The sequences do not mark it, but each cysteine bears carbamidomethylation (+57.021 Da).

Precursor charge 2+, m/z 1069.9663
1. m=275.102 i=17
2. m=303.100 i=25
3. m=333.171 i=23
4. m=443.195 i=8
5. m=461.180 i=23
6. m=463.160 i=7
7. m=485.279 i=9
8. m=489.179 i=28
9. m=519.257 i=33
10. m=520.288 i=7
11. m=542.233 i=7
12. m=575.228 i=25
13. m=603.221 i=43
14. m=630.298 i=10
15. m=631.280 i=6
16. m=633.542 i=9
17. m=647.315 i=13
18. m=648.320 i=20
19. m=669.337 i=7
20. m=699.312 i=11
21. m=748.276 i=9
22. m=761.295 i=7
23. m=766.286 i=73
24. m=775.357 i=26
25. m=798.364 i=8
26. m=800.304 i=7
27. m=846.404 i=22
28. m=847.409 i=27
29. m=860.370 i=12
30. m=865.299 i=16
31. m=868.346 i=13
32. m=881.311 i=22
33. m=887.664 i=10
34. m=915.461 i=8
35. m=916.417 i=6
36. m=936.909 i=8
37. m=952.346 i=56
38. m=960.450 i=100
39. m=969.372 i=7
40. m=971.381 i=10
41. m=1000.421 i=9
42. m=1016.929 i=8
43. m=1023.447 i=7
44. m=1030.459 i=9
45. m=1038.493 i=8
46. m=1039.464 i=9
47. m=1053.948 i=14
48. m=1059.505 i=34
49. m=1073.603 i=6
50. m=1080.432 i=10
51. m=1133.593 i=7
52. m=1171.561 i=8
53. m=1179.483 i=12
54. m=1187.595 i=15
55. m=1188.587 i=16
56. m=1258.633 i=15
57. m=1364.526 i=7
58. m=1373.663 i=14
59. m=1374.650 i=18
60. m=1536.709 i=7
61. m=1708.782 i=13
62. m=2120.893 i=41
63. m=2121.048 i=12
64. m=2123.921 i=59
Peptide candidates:
- (+26)-M(ox)EWNYDAQVNAQQWADK: good, 90%
Error: +0.8 ppm
Share of listed intensity explained: 55%
Cleavages seen: 12 of 16
Protein's organism: Mus musculus
Residues the ladder does not order: M1-E2, A11-Q12, A15-K17
Labelled peaks: 275.10 a2+, 303.10 b2+, 333.17 y3+, 461.18 a3+, 489.18 b3+, 519.26 y4+, 575.23 a4+, 603.22 b4+, 630.30 y5-NH3+, 647.32 y5+, 748.28 b5-H2O+, 766.29 b5+, 846.40 y7+, 881.31 b6+, 952.35 b7+, 960.45 y8+, 1059.51 y9+, 1179.48 b9+, 1187.60 y10+, 1258.63 y11+, 1373.66 y12+, 1536.71 y13+

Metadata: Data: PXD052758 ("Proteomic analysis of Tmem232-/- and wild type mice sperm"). Sample: Mus musculus. Sperm lysed in 8 M urea with protease inhibitors, sonicated, BCA-quantified, trypsin-digested, TMT-labelled; UPLC coupled to timsTOF Pro; MaxQuant search against UniProt mouse. Conditions of this sample: material: sperm from caudal epididymis; time: 8 weeks old; multiplexed genotypes: Tmem232 knockout and wild type. The proteins were cleaved with trypsin. The peptides were measured on timsTOF Pro. Fragment peaks have been charge-reduced to 1+ wherever their charge could be determined.